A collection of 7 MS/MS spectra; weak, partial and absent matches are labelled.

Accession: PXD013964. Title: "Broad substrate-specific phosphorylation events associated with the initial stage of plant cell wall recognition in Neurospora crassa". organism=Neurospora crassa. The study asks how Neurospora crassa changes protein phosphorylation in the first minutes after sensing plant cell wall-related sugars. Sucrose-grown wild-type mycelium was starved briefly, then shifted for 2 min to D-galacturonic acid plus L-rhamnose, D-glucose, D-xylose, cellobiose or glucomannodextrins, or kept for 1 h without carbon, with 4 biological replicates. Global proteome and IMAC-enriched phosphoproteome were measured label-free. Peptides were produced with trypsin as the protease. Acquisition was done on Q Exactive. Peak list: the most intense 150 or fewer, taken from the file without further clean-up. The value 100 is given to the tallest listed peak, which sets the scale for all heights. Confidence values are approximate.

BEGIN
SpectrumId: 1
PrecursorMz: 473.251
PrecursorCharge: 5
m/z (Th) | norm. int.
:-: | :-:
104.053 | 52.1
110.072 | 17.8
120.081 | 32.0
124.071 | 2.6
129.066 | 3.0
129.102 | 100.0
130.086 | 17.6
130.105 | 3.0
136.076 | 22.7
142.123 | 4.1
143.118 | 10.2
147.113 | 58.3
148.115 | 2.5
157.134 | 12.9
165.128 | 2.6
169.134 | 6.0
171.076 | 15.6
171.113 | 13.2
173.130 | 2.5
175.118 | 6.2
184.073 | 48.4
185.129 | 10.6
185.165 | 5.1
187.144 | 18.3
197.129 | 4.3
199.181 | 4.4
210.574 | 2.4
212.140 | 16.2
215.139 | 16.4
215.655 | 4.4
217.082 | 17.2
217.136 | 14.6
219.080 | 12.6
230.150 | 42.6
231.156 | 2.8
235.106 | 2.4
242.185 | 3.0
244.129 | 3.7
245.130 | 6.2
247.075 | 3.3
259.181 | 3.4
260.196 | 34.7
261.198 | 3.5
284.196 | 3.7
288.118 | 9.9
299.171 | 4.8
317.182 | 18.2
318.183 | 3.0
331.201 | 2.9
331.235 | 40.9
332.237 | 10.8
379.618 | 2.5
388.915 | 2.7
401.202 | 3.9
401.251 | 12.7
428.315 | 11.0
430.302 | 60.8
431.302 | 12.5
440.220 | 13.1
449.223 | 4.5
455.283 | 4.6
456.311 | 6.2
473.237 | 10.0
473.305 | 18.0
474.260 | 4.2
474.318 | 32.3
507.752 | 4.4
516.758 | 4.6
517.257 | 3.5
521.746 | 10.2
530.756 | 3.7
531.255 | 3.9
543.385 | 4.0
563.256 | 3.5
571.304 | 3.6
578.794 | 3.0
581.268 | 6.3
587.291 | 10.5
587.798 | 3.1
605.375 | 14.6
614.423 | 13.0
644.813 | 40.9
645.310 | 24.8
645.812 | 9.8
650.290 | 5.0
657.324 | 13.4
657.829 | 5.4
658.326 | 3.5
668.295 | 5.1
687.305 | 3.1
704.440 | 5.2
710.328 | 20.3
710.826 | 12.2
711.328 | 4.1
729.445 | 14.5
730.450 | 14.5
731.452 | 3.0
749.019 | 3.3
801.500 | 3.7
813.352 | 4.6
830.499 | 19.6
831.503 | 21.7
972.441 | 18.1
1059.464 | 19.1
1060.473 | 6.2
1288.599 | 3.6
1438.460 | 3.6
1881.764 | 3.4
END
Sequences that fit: {"TKSPSTHASYLDMITDAIVALK": 0.99}
Matched intensity: 68%
Precursor neutral mass: 2361.219 Da
Order not fixed by the main ion series: T1-K2, P4-S9
Fragment annotation:
104.053 → immonium M
110.072 → immonium H
129.102 → y1-H2O
130.086 → y1-NH3
130.105 → y1-H2O isotope
136.076 → immonium Y
143.118 → int VA-CO
147.113 → y1
148.115 → y1 isotope
157.134 → int AI-CO
171.113 → int VA
185.129 → int AI
187.144 → int IT-CO
197.129 → int IT-H2O
212.140 → b2-H2O
215.139 → int IT
215.655 → y4 2+
217.082 → int TD
217.136 → int MI-CO
219.080 → int DM-CO
230.150 → b2
231.156 → b2 isotope
242.185 → y2-H2O
245.130 → int MI
247.075 → int DM
260.196 → y2
261.198 → y2 isotope
284.196 → int AIV
288.118 → int TDA
299.171 → b3-H2O
317.182 → b3
318.183 → b3 isotope
331.235 → y3
332.237 → y3 isotope
401.202 → int ITDA
430.302 → y4
431.302 → y4 isotope
440.220 → b9-H2O 2+
449.223 → b9 2+
521.746 → b10-H2O 2+
530.756 → b10 2+
531.255 → b10 2+ isotope
543.385 → y5
578.794 → b11-NH3 2+
581.268 → int PSTHAS
587.291 → b11 2+
587.798 → b11 2+ isotope
614.423 → y6
644.813 → b12 2+
645.310 → b12 2+ isotope
645.812 → b12 2+ 2nd isotope
710.328 → b13 2+
710.826 → b13 2+ isotope
711.328 → b13 2+ 2nd isotope
729.445 → y7
830.499 → y8
1288.599 → b12

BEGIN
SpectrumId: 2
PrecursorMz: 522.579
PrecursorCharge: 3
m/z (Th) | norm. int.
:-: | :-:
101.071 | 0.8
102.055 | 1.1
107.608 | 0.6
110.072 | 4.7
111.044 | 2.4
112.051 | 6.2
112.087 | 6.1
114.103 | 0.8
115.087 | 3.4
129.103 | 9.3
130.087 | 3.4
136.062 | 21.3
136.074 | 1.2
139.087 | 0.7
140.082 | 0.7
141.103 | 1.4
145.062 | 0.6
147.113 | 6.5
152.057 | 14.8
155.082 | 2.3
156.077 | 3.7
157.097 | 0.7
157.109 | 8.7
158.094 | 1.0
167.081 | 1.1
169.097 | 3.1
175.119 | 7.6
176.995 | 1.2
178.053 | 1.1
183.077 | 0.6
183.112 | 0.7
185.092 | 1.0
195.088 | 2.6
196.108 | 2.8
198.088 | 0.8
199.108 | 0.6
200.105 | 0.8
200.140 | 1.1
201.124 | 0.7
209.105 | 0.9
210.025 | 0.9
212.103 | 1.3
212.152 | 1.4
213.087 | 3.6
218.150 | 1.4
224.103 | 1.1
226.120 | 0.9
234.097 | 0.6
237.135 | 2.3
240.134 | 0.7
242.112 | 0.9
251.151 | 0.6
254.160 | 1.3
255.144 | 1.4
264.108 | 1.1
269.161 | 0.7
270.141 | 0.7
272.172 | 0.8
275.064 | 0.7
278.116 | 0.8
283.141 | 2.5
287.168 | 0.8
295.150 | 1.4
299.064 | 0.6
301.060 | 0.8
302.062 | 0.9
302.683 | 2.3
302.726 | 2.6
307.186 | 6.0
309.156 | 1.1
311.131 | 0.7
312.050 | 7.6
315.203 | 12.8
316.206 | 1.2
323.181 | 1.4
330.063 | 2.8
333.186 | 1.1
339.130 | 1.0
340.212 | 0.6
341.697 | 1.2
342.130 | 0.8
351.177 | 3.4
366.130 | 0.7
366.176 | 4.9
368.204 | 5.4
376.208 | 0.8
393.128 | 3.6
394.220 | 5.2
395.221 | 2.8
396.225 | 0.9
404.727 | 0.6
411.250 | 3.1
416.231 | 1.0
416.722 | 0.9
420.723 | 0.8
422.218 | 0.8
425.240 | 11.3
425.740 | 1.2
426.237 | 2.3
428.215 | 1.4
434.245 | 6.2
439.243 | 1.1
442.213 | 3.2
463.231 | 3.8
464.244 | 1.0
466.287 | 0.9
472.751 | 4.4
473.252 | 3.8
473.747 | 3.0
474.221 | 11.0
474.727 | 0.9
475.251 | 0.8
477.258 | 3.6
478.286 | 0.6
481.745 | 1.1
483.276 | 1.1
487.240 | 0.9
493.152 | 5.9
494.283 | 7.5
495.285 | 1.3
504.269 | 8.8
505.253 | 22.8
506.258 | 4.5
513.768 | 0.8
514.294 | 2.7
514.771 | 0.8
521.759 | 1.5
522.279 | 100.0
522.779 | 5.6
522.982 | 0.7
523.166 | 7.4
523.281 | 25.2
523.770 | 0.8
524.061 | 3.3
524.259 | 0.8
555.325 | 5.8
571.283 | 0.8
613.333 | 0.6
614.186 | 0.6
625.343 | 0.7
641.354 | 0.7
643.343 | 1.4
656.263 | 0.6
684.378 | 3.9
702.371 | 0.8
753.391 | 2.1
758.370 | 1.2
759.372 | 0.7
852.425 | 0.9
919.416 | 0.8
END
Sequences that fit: {"KASTVGS[+79.9663]PDEAQPAK": 0.70, "KAST[+79.9663]VGSPDEAQPAK": 0.10, "KAS[+79.9663]TVGSPDEAQPAK": 0.10}
The doubt is over which residue is modified.
Precursor neutral mass: 1564.715 Da
Fragment annotation, assuming the first:
101.071 → immonium Q
102.055 → immonium E
129.103 → y1-H2O
130.087 → y1-NH3
147.113 → y1
183.112 → b2-NH3
200.140 → b2
201.124 → y2-NH3
218.150 → y2
269.161 → b3-H2O
315.203 → y3
316.206 → y3 isotope
426.237 → y4-NH3
428.215 → y8 2+
514.294 → y5
613.333 → b7-H3PO4
643.343 → y6
758.370 → y7
759.372 → y7 isotope

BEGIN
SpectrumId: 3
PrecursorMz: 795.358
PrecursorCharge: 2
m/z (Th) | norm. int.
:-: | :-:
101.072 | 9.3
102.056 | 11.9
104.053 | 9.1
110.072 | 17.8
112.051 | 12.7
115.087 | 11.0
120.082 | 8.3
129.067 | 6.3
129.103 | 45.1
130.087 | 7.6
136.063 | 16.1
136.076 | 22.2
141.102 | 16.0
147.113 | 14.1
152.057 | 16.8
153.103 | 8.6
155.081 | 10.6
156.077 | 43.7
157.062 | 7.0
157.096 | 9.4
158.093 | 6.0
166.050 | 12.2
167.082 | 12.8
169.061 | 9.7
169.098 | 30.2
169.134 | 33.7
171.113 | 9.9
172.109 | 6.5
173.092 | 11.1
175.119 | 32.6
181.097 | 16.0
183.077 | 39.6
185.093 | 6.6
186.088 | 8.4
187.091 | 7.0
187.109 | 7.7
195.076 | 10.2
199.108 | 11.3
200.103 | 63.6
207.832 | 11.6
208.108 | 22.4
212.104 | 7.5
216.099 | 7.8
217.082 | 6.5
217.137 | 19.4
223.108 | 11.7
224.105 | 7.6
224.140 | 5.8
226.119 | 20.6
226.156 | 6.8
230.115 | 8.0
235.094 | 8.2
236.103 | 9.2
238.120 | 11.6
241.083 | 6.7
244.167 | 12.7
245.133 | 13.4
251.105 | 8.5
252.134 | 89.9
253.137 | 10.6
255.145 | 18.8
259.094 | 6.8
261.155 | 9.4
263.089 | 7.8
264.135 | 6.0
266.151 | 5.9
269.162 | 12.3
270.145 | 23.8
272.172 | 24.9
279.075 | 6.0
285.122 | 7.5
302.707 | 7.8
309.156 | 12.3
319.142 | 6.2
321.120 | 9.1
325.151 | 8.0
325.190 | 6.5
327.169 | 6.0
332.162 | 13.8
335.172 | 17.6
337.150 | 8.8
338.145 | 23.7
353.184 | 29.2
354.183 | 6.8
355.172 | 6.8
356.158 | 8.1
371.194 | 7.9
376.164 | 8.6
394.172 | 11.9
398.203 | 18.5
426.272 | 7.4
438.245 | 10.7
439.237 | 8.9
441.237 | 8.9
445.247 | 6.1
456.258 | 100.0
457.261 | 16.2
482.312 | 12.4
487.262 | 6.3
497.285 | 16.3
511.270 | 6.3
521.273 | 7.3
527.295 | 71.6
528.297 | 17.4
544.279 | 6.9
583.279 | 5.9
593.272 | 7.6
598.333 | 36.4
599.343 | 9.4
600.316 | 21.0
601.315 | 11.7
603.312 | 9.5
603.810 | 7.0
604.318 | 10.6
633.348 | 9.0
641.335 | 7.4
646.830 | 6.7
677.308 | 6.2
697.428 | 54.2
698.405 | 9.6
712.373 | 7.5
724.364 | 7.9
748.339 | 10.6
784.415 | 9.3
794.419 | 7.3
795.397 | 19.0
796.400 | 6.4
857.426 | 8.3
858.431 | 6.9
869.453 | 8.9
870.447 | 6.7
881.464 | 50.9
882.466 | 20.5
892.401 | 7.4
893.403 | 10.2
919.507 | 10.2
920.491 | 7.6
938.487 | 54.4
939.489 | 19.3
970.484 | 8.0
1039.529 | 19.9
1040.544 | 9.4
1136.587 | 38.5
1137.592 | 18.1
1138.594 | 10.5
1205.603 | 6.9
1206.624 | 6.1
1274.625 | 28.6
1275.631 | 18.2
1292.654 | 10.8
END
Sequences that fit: {"AQSS[+79.9663]PTGPWAAPSPR": 0.90, "AQS[+79.9663]SPTGPWAAPSPR": 0.05}
The doubt is over which residue is modified.
Matched intensity: 35%
Precursor neutral mass: 1588.701 Da
Order not fixed by the main ion series: A1-Q2, S3-S4, P12-S13
Fragment annotation, assuming the first:
101.072 → immonium Q
158.093 → y1-NH3
172.109 → a2
175.119 → y1
183.077 → b2-NH3
200.103 → b2
255.145 → y2-NH3
272.172 → y2
327.169 → int AAPS
353.184 → int PTGP
356.158 → b4-H3PO4
438.245 → y4-H2O
441.237 → y8 2+
456.258 → y4
457.261 → y4 isotope
511.270 → y10-H2O 2+
527.295 → y5
528.297 → y5 isotope
598.333 → y6
603.312 → y12-H3PO4 2+
603.810 → y12-H3PO4 2+ isotope
646.830 → y13-H3PO4 2+
784.415 → y7
881.464 → y8
882.466 → y8 isotope
938.487 → y9
939.489 → y9 isotope
1039.529 → y10
1136.587 → y11
1137.592 → y11 isotope
1138.594 → y11 2nd isotope
1205.603 → y12-H3PO4

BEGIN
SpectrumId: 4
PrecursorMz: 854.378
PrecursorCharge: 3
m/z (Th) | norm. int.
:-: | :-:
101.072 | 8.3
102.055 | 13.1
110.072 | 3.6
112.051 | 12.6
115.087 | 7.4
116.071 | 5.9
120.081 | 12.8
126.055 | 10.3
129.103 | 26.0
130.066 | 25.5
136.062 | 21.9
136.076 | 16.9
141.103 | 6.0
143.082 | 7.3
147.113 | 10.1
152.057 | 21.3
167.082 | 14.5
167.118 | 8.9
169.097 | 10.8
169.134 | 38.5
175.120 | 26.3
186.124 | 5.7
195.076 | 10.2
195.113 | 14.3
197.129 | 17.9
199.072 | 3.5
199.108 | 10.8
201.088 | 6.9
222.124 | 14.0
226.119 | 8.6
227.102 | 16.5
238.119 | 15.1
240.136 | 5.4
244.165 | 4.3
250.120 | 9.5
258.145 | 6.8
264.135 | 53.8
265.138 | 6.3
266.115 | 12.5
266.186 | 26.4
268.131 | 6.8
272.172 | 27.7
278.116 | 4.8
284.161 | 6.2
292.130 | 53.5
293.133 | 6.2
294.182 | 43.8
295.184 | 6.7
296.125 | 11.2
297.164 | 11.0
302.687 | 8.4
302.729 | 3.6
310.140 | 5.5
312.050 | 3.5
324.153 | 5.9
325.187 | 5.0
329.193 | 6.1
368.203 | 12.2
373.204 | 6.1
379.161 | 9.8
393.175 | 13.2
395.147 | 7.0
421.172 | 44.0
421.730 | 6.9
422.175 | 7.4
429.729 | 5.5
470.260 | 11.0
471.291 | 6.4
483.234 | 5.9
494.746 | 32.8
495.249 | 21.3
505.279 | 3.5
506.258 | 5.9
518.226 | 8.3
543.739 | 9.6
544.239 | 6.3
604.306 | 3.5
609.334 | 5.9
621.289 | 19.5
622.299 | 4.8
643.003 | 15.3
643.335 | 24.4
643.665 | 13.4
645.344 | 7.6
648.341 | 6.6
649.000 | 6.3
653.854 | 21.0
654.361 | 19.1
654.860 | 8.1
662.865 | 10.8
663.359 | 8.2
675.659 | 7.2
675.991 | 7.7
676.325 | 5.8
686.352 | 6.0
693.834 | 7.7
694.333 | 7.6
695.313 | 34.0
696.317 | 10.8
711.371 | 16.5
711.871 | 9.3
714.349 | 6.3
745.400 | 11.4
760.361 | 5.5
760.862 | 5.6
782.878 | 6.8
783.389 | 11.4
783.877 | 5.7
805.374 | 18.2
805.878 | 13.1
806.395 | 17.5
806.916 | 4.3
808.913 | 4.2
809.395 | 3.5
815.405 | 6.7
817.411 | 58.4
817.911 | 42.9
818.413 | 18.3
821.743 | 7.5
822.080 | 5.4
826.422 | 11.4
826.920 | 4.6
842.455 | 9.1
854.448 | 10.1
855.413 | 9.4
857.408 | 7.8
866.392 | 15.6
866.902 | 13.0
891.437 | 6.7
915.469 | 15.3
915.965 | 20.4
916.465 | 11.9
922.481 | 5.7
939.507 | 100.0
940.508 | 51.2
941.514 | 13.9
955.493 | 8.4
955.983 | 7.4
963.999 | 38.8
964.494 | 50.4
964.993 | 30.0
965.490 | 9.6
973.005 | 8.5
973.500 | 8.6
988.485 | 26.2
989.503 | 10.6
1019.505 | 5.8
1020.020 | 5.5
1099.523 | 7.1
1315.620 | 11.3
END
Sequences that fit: {"[+42.0106]-TS[+79.9663]PEPPVPDDQRT[+79.9663]PPPPTFAGR": 0.85, "[+42.0106]-T[+79.9663]SPEPPVPDDQRT[+79.9663]PPPPTFAGR": 0.05}
The doubt is over which residue is modified.
Matched intensity: 38%
Precursor neutral mass: 2560.112 Da
Order not fixed by the main ion series: T1-V7, P8-D9, D10-T13, P17-G21
Fragment annotation, assuming the first:
101.072 → immonium Q
102.055 → immonium E
116.071 → a1
120.081 → immonium F
175.120 → y1
294.182 → int PPV
295.184 → int PPV isotope
310.140 → b3-H3PO4
373.204 → y7 2+
421.730 → y8 2+
470.260 → y9 2+
506.258 → int PPVPD
621.289 → int PPVPDD
648.341 → y6
653.854 → y12-H3PO4 2+
654.361 → y12-H3PO4 2+ isotope
654.860 → y12-H3PO4 2+ 2nd isotope
693.834 → y12-H2O 2+
694.333 → y12-H2O 2+ isotope
711.371 → y13-H3PO4 2+
711.871 → y13-H3PO4 2+ isotope
745.400 → y7
760.361 → y13 2+
760.862 → y13 2+ isotope
817.411 → y15-H3PO4 2+
817.911 → y15-H3PO4 2+ isotope
818.413 → y15-H3PO4 2+ 2nd isotope
842.455 → y8
866.392 → y15 2+
915.469 → y17-H3PO4 2+
915.965 → y17-H3PO4 2+ isotope
916.465 → y17-H3PO4 2+ 2nd isotope
922.481 → y9-NH3
939.507 → y9
940.508 → y9 isotope
941.514 → y9 2nd isotope
963.999 → y18-H3PO4 2+
964.494 → y18-H3PO4 2+ isotope
964.993 → y18-H3PO4 2+ 2nd isotope
965.490 → y18-H3PO4 2+ 3rd isotope

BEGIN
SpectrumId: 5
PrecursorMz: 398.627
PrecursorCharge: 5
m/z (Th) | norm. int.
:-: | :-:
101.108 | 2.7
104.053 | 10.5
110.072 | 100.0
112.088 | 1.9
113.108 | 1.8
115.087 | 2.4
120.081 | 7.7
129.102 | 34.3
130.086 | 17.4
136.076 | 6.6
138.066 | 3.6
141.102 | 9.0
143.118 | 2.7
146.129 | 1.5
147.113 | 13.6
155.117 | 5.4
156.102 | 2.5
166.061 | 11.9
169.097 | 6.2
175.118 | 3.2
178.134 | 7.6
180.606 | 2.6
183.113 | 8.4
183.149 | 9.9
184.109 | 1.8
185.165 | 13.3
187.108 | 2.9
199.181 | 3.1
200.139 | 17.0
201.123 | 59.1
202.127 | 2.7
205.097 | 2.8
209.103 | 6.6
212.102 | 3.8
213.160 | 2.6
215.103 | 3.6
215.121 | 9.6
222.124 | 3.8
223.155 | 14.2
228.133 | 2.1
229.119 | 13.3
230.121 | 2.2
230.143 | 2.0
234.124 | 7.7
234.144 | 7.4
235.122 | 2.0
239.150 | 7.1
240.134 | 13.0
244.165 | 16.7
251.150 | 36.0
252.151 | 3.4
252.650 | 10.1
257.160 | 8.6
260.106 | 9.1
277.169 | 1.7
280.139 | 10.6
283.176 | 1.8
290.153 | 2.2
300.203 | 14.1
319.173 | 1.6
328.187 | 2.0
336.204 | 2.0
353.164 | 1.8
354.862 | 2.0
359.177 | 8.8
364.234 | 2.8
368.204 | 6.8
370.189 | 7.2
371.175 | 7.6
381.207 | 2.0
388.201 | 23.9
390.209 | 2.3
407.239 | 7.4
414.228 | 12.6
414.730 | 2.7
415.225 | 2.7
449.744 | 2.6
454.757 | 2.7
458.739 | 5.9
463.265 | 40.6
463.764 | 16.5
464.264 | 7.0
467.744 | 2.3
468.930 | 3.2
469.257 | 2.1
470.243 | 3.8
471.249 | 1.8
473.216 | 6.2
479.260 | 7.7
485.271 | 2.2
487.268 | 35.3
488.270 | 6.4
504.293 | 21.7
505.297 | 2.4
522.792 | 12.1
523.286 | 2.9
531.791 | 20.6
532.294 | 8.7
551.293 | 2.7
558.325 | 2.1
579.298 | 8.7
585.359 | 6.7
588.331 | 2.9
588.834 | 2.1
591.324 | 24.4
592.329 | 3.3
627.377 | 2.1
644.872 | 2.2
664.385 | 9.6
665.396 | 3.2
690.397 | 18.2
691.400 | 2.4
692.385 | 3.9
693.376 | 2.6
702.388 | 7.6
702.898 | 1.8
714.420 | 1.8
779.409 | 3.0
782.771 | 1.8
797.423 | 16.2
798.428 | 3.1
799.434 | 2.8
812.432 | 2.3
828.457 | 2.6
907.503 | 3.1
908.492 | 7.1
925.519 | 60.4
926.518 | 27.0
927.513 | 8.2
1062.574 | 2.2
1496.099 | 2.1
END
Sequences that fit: {"KQMVVDILHPNRPNISK": 0.99}
Matched intensity: 69%
Precursor neutral mass: 1988.099 Da
Order not fixed by the main ion series: K1-Q2, P13-I15
Fragment annotation:
101.108 → a1
104.053 → immonium M
110.072 → immonium H
112.088 → immonium R-NH3
120.081 → b2-H2O 2+
129.102 → y1-H2O
130.086 → y1-NH3
147.113 → y1
183.113 → int IS-H2O
184.109 → int PN-CO
187.108 → int VD-CO
200.139 → int NI-CO
201.123 → int IS
202.127 → int IS isotope
212.102 → int PN
215.103 → int VD
223.155 → int LH-CO
228.133 → int NI
229.119 → int DI
230.121 → int DI isotope
234.144 → y2
239.150 → b2-H2O
240.134 → b2-NH3
251.150 → int LH
252.151 → int LH isotope
257.160 → b2
260.106 → int QM
328.187 → int VDI
354.862 → y9 3+
364.234 → int ILH
368.204 → int PNR
370.189 → b3-H2O
371.175 → b3-NH3
388.201 → b3
454.757 → y8-NH3 2+
463.265 → y8 2+
463.764 → y8 2+ isotope
464.264 → y8 2+ 2nd isotope
469.257 → b4-H2O
470.243 → b4-NH3
471.249 → b4-NH3 isotope
479.260 → int DILH
487.268 → b4
488.270 → b4 isotope
522.792 → y9-H2O 2+
523.286 → y9-NH3 2+
531.791 → y9 2+
532.294 → y9 2+ isotope
558.325 → y5
579.298 → int PNRPN
588.331 → y10 2+
588.834 → y10 2+ isotope
644.872 → y11 2+
692.385 → int PNRPNI
693.376 → y12-H2O 2+
702.388 → y12 2+
714.420 → y6
797.423 → b7-NH3
798.428 → b7-NH3 isotope
799.434 → b7-NH3 2nd isotope
828.457 → y7
907.503 → y8-H2O
908.492 → y8-NH3
925.519 → y8
926.518 → y8 isotope
927.513 → y8 2nd isotope
1062.574 → y9

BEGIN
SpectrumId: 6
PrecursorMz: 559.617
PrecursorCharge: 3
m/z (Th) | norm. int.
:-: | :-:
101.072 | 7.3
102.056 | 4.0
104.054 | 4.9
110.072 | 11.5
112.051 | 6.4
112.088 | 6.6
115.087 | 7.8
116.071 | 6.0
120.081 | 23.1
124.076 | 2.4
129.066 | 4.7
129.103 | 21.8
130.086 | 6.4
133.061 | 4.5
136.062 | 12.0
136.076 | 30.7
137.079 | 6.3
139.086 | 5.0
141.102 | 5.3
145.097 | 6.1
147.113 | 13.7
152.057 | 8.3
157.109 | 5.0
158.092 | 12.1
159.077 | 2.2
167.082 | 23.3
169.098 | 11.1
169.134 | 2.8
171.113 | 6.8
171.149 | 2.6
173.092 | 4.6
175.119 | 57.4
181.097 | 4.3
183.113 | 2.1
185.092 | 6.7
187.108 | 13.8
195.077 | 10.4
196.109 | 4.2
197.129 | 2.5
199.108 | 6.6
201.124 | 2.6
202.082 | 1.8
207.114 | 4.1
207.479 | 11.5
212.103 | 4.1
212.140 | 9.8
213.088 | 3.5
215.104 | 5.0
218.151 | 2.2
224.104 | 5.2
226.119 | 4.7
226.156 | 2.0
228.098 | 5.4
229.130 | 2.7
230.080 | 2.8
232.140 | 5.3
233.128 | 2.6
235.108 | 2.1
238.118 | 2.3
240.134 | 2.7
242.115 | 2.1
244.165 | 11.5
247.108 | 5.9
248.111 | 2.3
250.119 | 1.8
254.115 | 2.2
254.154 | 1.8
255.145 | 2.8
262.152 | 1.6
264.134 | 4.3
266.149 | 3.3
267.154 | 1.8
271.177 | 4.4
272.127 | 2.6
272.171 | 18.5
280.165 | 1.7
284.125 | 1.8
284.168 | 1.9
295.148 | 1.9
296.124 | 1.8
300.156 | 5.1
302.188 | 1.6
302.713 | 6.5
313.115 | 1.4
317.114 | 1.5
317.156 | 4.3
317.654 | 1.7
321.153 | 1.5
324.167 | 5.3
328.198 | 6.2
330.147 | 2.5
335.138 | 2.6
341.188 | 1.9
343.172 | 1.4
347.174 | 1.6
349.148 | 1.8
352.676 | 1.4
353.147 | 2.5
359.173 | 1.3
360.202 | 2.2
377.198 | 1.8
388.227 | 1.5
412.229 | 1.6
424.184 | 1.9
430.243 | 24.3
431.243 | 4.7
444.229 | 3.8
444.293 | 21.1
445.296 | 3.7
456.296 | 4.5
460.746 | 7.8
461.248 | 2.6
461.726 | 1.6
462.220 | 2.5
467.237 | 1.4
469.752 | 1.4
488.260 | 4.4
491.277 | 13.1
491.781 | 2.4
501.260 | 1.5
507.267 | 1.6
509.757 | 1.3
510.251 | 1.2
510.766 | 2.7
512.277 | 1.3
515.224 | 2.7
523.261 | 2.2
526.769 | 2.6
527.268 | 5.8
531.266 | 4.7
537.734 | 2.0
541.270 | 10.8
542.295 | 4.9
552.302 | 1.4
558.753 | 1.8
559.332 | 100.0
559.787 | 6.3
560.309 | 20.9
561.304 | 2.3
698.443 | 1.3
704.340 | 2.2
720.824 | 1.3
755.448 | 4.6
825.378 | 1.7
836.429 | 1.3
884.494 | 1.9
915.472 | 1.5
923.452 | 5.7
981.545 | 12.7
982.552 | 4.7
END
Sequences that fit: {"ASVS[+79.9663]SALPEGNKPALR": 0.50, "ASVSS[+79.9663]ALPEGNKPALR": 0.25, "AS[+79.9663]VSSALPEGNKPALR": 0.15}
The doubt is over which residue is modified.
Precursor neutral mass: 1675.829 Da
Fragment annotation, assuming the first:
102.056 → immonium E
112.088 → immonium R-NH3
157.109 → y1-H2O
158.092 → y1-NH3
159.077 → b2
175.119 → y1
240.134 → b3-H2O
271.177 → y2-NH3
456.296 → y4
491.277 → y9 2+
491.781 → y9 2+ isotope
698.443 → y6
755.448 → y7
884.494 → y8
981.545 → y9
982.552 → y9 isotope

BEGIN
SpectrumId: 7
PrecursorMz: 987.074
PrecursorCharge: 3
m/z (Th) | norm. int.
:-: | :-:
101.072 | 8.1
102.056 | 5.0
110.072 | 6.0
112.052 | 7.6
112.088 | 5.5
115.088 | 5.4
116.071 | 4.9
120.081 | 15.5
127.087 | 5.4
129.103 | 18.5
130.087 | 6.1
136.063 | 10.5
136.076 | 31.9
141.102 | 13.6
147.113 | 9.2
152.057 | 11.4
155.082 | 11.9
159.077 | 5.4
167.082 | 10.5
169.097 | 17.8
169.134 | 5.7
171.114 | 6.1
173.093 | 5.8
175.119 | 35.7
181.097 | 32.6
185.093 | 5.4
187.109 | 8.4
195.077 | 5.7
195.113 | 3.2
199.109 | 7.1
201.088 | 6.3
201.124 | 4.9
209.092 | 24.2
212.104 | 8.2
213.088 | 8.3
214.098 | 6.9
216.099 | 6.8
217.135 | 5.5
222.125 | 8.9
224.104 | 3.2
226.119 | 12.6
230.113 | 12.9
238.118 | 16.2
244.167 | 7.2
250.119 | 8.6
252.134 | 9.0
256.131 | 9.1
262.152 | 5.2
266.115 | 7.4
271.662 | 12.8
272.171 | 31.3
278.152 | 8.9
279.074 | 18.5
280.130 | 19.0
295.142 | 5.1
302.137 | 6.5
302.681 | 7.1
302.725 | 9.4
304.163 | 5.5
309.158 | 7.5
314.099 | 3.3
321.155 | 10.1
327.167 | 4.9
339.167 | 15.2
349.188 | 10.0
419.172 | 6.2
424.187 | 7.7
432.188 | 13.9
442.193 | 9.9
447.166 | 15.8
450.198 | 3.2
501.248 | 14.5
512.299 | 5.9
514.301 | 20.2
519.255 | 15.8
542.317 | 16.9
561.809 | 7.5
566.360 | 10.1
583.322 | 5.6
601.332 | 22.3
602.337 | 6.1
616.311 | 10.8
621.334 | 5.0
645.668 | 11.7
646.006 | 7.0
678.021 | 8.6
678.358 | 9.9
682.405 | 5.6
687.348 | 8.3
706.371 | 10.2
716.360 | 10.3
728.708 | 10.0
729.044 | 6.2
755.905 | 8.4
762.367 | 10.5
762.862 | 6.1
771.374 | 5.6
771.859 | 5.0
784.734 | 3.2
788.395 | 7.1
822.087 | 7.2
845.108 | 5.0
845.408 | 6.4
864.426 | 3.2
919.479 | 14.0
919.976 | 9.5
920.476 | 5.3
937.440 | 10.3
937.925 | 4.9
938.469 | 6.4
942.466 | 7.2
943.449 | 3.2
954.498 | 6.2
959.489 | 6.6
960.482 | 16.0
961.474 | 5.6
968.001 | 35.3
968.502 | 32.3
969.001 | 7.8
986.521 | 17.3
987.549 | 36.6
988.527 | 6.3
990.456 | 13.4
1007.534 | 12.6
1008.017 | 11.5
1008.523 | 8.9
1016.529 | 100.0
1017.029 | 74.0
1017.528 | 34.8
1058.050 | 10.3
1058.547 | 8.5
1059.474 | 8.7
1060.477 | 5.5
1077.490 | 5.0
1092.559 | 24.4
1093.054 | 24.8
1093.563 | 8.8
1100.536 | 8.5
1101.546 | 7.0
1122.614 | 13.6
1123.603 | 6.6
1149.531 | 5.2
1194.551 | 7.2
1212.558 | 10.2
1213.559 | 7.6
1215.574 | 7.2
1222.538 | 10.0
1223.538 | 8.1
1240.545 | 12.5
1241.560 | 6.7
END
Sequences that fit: {"RTQTEATSDSYPGT[+79.9663]ADAS[+79.9663]PFDSPLER": 0.55, "RTQTEATSDS[+79.9663]YPGTADAS[+79.9663]PFDSPLER": 0.30}
The doubt is over which residue is modified.
Precursor neutral mass: 2958.200 Da
Fragment annotation, assuming the first:
101.072 → immonium Q
102.056 → immonium E
112.088 → immonium R-NH3
120.081 → immonium F
136.076 → immonium Y
175.119 → y1
302.137 → int TEA
304.163 → y2
514.301 → y4
583.322 → y5-H2O
601.332 → y5
602.337 → y5 isotope
616.311 → b5
687.348 → b6
716.360 → y6
771.374 → b7-NH3
788.395 → b7
845.408 → y7-H2O
942.466 → y8-H2O
943.449 → y8-NH3
960.482 → y8
990.456 → b9
1059.474 → b10-H2O
1060.477 → b10-H2O isotope
1077.490 → b10
1100.536 → y10-H3PO4
1101.546 → y10-H3PO4 isotope
1212.558 → a11
1213.559 → a11 isotope
1215.574 → y11-H3PO4
1222.538 → b11-H2O
1223.538 → b11-H2O isotope
1240.545 → b11